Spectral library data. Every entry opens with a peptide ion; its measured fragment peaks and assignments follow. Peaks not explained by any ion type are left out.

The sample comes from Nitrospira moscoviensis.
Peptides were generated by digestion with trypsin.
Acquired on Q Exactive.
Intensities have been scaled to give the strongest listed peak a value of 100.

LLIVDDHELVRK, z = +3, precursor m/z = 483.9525
102.056 9 Imm-E
110.072 89 Imm-H
129.103 63 y1-H2O
130.087 20 y1-NH3
147.113 32 y1
199.181 100 a2
227.176 31 b2
391.238 10 y6++
448.752 9 y7++
515.366 10 y4
555.797 10 y9++
612.340 9 y10++
644.412 12 y5
781.471 14 y6
896.488 7 y7
1011.516 16 y8
1110.571 8 y9
Confidence: 0.99

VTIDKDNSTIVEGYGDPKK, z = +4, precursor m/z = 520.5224
147.113 10 y1
173.129 36 a2
183.112 6 b2-H2O
201.124 36 b2
275.208 6 y2
286.140 6 internal-VEG
354.250 7 y3-H2O
372.262 100 y3
544.310 16 y5
707.376 10 y6
764.395 35 y7
875.426 10 y8-H2O
893.437 25 y8
956.470 7 b9-H2O
974.486 5 b9
992.501 15 y9
Confidence: 0.99

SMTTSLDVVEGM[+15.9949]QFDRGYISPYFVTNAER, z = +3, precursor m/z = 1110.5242
233.129 21 internal-PY-CO
261.125 20 internal-PY
287.137 16 y2-NH3
302.117 50 b3-H2O
316.150 30 internal-SLD
320.127 46 b3
403.166 60 b4-H2O
417.200 29 internal-TSLD
489.246 16 y4
490.198 30 b5-H2O
590.292 28 y5
603.287 19 b6-H2O
689.359 32 y6
718.308 24 b7-H2O
736.319 21 b7
817.379 14 b8-H2O
836.426 37 y7
836.925 84 y14++
1096.542 88 y9
1134.033 28 y19++
1166.557 68 y10-NH3
1183.576 100 y10
1198.572 32 y20++
1248.098 35 y21++
1296.656 38 y11
1297.661 42 y11 isotope
1323.135 66 y23-CH4SO++
1355.130 16 y23++
1516.739 25 y13
1517.738 28 y13 isotope
Confidence: 0.99